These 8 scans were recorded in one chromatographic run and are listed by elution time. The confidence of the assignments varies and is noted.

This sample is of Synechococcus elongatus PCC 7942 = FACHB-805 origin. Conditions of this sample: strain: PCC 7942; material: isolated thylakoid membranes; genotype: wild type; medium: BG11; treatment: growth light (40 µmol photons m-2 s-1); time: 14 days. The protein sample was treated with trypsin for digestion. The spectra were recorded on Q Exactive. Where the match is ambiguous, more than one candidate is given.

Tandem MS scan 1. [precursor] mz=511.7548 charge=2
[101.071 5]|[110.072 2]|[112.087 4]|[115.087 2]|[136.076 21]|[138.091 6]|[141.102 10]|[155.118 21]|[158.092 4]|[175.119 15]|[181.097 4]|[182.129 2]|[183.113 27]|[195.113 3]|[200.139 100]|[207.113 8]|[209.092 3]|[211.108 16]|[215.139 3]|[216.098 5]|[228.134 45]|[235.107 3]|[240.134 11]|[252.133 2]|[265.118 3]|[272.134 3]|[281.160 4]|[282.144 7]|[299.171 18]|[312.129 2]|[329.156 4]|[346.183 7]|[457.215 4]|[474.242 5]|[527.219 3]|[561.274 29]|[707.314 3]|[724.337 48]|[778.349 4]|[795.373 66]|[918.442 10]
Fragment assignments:
y1+: 175.119
y3+: 346.183
y4+: 474.242
y5+: 561.274
y6+: 724.337
y7+: 795.373
b2+: 228.134
b3+: 299.171
y1-NH3+: 158.092
y2-NH3+: 272.134
y3-NH3+: 329.156
y4-NH3+: 457.215
y6-NH3+: 707.314
y7-NH3+: 778.349
b2-NH3+: 211.108
b3-H2O+: 281.160
b3-NH3+: 282.144
a2+: 200.139
internal-AY-CO: 207.113
internal-SQ: 216.098
internal-AY: 235.107
imm(Q): 101.071
imm(R-NH3): 112.087
imm(Y): 136.076
Peptide call: NLAYSQGNR
Conf.: 0.99
Not ruled out: none

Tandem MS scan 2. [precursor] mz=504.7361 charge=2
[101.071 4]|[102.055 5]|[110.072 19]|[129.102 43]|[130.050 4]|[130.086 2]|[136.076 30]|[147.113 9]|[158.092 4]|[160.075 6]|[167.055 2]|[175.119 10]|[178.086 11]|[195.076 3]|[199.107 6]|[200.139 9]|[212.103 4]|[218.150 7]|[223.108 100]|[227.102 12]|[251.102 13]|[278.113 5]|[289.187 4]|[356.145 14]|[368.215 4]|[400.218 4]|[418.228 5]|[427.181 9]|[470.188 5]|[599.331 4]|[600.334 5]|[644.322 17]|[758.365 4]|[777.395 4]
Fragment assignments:
y2+: 218.150
y3+: 289.187
y4+: 418.228
y6+: 644.322
y7+: 758.365
b2+: 251.102
y2-H2O+: 200.139
y4-H2O+: 400.218
a2+: 223.108
internal-PE-CO: 199.107
internal-NP: 212.103
internal-PE: 227.102
internal-YN: 278.113
internal-PEE: 356.145
internal-PEEA: 427.181
internal-NPEE: 470.188
imm(E): 102.055
imm(Y): 136.076
Peptide call: SYNPEEAKA
Conf.: 0.99
Not ruled out: none

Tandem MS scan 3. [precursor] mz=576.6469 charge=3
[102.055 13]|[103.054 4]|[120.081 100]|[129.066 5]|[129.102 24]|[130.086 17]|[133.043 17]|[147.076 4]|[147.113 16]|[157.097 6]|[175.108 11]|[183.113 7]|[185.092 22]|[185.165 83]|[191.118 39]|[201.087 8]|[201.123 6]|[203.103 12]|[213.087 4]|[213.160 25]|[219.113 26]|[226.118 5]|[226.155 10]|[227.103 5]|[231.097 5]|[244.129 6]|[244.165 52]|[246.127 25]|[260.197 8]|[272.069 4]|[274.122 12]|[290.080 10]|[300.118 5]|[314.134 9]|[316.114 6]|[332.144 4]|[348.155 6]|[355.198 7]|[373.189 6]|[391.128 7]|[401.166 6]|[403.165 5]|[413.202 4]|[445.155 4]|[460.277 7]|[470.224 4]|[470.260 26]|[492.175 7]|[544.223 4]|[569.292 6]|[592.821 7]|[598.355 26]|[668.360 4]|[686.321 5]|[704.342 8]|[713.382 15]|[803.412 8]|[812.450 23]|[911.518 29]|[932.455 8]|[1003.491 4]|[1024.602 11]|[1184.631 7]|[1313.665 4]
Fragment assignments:
y1+: 147.113
y2+: 244.165
y4+: 470.260
y5+: 598.355
y6+: 713.382
y7+: 812.450
y8+: 911.518
y9+: 1024.602
y10+: 1184.631
y10++: 592.821
y11+: 1313.665
b2+: 213.160
y1-H2O+: 129.102
y1-NH3+: 130.086
y2-H2O+: 226.155
y3-H2O+: 355.198
b6-H2O+: 686.321
a2+: 185.165
internal-TT-CO: 175.108
internal-TT-H2O: 185.092
internal-TT: 203.103
internal-TE-H2O: 213.087
internal-PE: 227.103
internal-TE: 231.097
internal-DK: 244.129
internal-C[+57.0215]I-CO: 246.127
internal-EC[+57.0215]-H2O: 272.069
internal-C[+57.0215]I: 274.122
internal-EC[+57.0215]: 290.080
internal-TTE-H2O: 314.134
internal-TTE: 332.144
internal-C[+57.0215]IV: 373.189
internal-TEC[+57.0215]: 391.128
internal-EC[+57.0215]I: 403.165
internal-DKPE: 470.224
internal-TTEC[+57.0215]: 492.175
imm(E): 102.055
imm(C(cam)): 133.043
Peptide call: VLTTEC[+57.0215]IVVDKPEPK
Conf.: 0.99
Not ruled out: none

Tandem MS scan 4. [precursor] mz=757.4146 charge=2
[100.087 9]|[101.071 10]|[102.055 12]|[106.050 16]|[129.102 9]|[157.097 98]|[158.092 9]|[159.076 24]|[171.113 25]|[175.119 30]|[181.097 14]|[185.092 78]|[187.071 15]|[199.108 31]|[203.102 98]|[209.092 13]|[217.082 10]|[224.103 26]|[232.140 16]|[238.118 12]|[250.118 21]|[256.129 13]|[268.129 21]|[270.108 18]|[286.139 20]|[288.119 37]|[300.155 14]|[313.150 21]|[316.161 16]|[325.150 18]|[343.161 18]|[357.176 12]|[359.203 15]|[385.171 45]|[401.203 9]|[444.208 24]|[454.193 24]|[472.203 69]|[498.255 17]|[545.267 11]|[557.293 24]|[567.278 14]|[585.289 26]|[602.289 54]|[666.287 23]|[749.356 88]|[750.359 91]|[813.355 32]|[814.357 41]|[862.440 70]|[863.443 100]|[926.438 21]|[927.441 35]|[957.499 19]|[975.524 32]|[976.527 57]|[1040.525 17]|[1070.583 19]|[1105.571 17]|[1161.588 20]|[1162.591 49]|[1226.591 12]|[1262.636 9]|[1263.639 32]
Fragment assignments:
y1+: 106.050
y2+: 203.102
b10+: 957.499
b11+: 1070.583
y2-H2O+: 185.092
y3-H2O+: 313.150
imm(Q): 101.071
imm(E): 102.055
Peptide call: KATVVSGAENLIQPS
Conf.: 0.65
Not ruled out: none

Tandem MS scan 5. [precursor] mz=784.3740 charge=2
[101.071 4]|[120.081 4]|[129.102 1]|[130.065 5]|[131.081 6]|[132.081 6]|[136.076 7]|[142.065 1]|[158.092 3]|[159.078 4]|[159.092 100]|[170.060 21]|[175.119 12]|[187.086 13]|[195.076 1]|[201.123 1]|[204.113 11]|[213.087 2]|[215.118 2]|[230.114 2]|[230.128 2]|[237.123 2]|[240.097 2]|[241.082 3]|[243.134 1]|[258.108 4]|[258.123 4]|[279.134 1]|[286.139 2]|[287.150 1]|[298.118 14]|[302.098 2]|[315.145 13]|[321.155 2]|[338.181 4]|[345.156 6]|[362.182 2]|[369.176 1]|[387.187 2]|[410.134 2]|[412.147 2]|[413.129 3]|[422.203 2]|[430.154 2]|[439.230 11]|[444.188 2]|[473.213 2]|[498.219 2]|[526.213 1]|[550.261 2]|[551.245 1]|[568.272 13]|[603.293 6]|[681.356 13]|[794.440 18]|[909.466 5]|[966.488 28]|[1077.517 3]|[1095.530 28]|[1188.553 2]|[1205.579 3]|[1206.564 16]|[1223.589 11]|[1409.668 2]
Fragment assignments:
y1+: 175.119
y2+: 338.181
y3+: 439.230
y4+: 568.272
y5+: 681.356
y6+: 794.440
y7+: 909.466
y8+: 966.488
y9+: 1095.530
y10+: 1223.589
y11+: 1409.668
b2+: 159.078
b3+: 345.156
b4+: 473.213
y1-NH3+: 158.092
y2-NH3+: 321.155
y3-NH3+: 422.203
y4-H2O+: 550.261
y4-NH3+: 551.245
y9-H2O+: 1077.517
y10-H2O+: 1205.579
y10-NH3+: 1206.564
y10-H2O++: 603.293
a2+: 131.081
internal-QE-CO: 230.114
internal-AW-CO: 230.128
internal-QE-H2O: 240.097
internal-IE: 243.134
internal-QE: 258.108
internal-AW: 258.123
internal-GDI: 286.139
internal-WQ-CO: 287.150
internal-EGD: 302.098
internal-WQ: 315.145
internal-QEGD: 430.154
internal-WQE: 444.188
imm(Q): 101.071
imm(Y): 136.076
imm(W): 159.092
Peptide call: SAWQEGDIIETYR
Conf.: 0.99
Not ruled out: none

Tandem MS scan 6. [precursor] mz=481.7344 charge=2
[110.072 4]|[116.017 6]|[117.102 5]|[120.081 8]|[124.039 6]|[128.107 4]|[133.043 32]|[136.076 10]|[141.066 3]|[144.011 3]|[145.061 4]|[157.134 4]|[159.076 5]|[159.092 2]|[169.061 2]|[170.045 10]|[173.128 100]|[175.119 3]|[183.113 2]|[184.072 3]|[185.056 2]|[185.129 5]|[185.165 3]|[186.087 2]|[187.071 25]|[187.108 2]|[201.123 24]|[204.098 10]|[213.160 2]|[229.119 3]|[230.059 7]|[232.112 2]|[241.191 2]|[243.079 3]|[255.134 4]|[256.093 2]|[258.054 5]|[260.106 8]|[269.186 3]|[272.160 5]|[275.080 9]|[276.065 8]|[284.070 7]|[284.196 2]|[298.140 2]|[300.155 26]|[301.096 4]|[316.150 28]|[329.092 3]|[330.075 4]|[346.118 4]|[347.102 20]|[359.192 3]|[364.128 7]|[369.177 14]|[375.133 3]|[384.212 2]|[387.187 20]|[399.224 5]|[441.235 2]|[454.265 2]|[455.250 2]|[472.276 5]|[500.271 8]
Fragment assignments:
y2+: 204.098
y3+: 364.128
b2+: 201.123
b3+: 316.150
b4+: 387.187
b5+: 500.271
y2-H2O+: 186.087
y2-NH3+: 187.071
y3-H2O+: 346.118
y3-NH3+: 347.102
b2-H2O+: 183.113
b3-H2O+: 298.140
b4-H2O+: 369.177
a2+: 173.128
a4+: 359.192
a5+: 472.276
internal-AL-CO: 157.134
internal-AL: 185.129
internal-LV-CO: 185.165
internal-LV: 213.160
internal-LD: 229.119
internal-VC[+57.0215]-CO: 232.112
internal-VC[+57.0215]: 260.106
internal-C[+57.0215]N: 275.080
internal-ALV: 284.196
internal-LDA: 300.155
internal-DALV: 399.224
imm(C(cam)): 133.043
Peptide call: SLDALVC[+57.0215]NA
Conf.: 0.99
Not ruled out: none

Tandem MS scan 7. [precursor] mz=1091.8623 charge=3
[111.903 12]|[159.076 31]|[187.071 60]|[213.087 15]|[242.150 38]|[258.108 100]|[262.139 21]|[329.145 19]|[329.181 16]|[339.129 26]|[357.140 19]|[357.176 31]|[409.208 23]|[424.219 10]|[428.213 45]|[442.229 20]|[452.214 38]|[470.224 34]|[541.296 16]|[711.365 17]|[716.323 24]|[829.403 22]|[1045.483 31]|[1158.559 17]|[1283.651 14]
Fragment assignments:
y2+: 262.139
y3+: 409.208
y6+: 716.323
y7+: 829.403
y9+: 1045.483
y10+: 1158.559
b2+: 187.071
b3+: 258.108
b4+: 357.176
b5+: 428.213
b6+: 541.296
b13+: 1283.651
a2+: 159.076
a4+: 329.181
internal-AAV: 242.150
Peptide call: DAAVAIVSDRN[+0.9840]GITQGDC[+57.0215]SAIISELGSYFDK
Conf.: 0.80
Not ruled out: DAAVAIVSDRNGITQGDC[+57.0215]SAIISELGSYFDK as its M+1 isotope 0.10
A deamidated peptide is hard to tell from a heavier isotope of the unmodified one.

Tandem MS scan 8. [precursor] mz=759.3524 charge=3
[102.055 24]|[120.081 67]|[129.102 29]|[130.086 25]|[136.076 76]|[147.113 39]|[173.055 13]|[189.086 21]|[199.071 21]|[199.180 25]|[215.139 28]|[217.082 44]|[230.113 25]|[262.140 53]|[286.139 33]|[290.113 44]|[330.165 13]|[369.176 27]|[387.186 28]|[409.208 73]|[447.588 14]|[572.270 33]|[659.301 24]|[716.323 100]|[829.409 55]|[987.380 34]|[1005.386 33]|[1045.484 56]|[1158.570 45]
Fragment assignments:
y1+: 147.113
y2+: 262.140
y3+: 409.208
y5+: 659.301
y6+: 716.323
y7+: 829.409
y9+: 1045.484
y10+: 1158.570
b2+: 173.055
b3+: 286.139
b4+: 387.186
b6+: 572.270
b10+: 1005.386
y1-H2O+: 129.102
y1-NH3+: 130.086
b4-H2O+: 369.176
b10-H2O+: 987.380
internal-SE-CO: 189.086
internal-SE-H2O: 199.071
internal-IT: 215.139
internal-SE: 217.082
internal-TQ: 230.113
internal-ISE: 330.165
imm(E): 102.055
imm(F): 120.081
imm(Y): 136.076
Peptide call: N[+0.9840]GITQGDC[+57.0215]SAIISELGSYFDK
Conf.: 0.98
Not ruled out: none